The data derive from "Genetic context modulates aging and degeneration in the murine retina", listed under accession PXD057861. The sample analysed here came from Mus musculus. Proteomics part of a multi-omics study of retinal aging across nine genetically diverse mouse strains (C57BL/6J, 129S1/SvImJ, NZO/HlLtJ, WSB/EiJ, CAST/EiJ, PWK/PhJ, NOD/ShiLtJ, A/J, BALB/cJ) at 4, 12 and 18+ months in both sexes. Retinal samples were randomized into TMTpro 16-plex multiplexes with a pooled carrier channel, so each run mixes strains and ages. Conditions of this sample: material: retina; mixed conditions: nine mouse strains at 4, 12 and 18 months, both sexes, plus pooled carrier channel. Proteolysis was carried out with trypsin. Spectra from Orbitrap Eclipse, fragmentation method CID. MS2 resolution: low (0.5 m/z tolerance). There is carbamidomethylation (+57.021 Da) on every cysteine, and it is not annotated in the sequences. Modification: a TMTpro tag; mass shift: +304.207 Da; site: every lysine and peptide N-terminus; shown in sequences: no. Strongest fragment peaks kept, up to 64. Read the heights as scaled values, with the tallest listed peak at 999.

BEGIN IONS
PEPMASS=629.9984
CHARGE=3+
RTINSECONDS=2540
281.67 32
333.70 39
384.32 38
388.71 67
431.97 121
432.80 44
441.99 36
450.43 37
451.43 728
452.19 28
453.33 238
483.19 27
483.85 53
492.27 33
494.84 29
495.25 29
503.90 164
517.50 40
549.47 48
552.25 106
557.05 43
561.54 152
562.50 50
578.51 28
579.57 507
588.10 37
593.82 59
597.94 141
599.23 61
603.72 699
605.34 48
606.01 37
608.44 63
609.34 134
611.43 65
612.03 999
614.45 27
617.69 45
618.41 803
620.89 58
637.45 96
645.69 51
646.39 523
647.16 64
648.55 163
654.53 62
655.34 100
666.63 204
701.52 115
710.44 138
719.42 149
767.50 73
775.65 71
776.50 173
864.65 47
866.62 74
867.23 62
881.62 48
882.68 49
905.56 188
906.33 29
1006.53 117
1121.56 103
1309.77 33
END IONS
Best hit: EDVQETDTSQK
Match confidence: 99%
Modifications: only the fixed ones
Formula: C66[13C]14H132N16[15N]4O31
Precursor error: +0.8 ppm
Bond coverage: 9 of 10
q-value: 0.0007
Order taken from the database: E1-D2
Labelled peaks: 384.32: y(4)++ | 441.99: y(5)++ | 451.43: y(1)+ | 453.33: b(5)++ | 492.27: y(6)++ | 503.90: b(6)++ | 549.47: b(2)+ | 552.25: b(7)-H2O++ | 557.05: y(7)++ | 561.54: b(7)++ or y(2)-H2O+ | 579.57: y(2)+ | 612.03: b(8)++ | 620.89: y(8)++ | 646.39: b(9)-H2O++ | 648.55: b(3)+ or y(3)-H2O+ | 655.34: b(9)++ | 666.63: y(3)+ | 710.44: b(10)-H2O++ | 767.50: y(4)+ | 776.50: b(4)+ | 882.68: y(5)+ | 905.56: b(5)+ | 1006.53: b(6)+ | 1121.56: b(7)+ | 1309.77: b(9)+